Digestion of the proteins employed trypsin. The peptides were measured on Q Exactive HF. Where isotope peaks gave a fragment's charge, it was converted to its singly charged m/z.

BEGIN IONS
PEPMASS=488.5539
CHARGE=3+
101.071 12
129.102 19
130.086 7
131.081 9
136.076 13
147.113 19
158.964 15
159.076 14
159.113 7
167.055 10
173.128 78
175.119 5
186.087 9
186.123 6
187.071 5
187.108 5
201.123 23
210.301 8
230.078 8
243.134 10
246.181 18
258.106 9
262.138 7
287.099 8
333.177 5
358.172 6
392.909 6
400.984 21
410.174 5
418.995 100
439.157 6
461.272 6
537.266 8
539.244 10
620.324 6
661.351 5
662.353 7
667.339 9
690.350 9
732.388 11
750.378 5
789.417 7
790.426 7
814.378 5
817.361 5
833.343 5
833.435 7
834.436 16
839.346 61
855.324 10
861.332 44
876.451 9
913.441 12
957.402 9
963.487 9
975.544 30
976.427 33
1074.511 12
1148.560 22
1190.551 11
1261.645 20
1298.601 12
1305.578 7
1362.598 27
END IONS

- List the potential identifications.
  TGDNVYM(ox)KYNDK
Confidence: very strong, 99%

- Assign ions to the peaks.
  y11 at 1362.598, y1 at 147.113, y1-H2O at 129.102, b2 at 159.076, imm(Y) at 136.076, y11-CH4SO at 1298.601, y7-CH4SO at 913.441, y9 at 1190.551, y4 at 539.244, a2 at 131.081, y5 at 667.339, y10 at 1305.578, y1-NH3 at 130.086, y2 at 262.138, y3-H2O at 358.172, y6 at 814.378, y6-CH4SO at 750.378

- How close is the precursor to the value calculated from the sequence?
  From the calculated m/z, 488.5539, an error of 0.0 ppm follows.

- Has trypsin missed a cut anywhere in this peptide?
  1, C-terminal to K8.

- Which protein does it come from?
  Uncharacterized protein (NVIE_016740, A0A060HS03), residues 1046 to 1057.

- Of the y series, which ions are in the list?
  y1, y2, y4, y5, y6, y9, y10 and y11.